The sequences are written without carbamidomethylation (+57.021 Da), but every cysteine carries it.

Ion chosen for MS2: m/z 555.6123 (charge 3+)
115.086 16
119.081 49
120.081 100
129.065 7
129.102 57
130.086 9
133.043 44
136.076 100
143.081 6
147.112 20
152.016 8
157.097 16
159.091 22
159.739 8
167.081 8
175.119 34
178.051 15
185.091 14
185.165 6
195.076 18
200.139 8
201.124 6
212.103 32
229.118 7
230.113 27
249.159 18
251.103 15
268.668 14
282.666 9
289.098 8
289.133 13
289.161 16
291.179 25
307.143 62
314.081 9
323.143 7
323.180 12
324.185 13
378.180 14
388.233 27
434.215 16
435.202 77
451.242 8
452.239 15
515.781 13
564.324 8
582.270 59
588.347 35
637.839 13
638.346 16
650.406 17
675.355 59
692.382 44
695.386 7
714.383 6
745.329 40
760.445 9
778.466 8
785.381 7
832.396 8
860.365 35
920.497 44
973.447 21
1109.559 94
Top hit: KGHQLQLDYFGACK
Estimated confidence: 0.99
Mods: only the fixed ones | Monoisotopic mass: 1663.8141 Da | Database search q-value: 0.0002 | Precursor neutral mass: 1663.815 Da | Stretches of unproven order: K1-H3
Annotation:
147.112,y1 +K
307.143,y2 +C
378.180,y3 +A
435.202,y4 +G
582.270,y5 +F
745.329,y6 +Y
860.365,y7 +D
973.447,y8 +L
323.180,b3 +KGH
451.242,b4 +Q
564.324,b5 +L
282.666,b5^2
692.382,b6 +Q
920.497,b8 +LD
129.102,y1-H2O
130.086,y1-NH3
289.133,y2-H2O
434.215,b4-NH3
675.355,b6-NH3
452.239,b8-NH3^2
129.065,int GA
201.124,int LD-CO
229.118,int LD
289.098,int GAC
323.143,int GHQ
120.081,immonium F
133.043,immonium C(cam)
136.076,immonium Y

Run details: The sample originates from Homo sapiens. Experimental condition: material: cerebrospinal fluid. For digestion, trypsin was used. Instrument for these spectra: Q Exactive. The software merged each recognised isotope cluster into one peak at charge 1.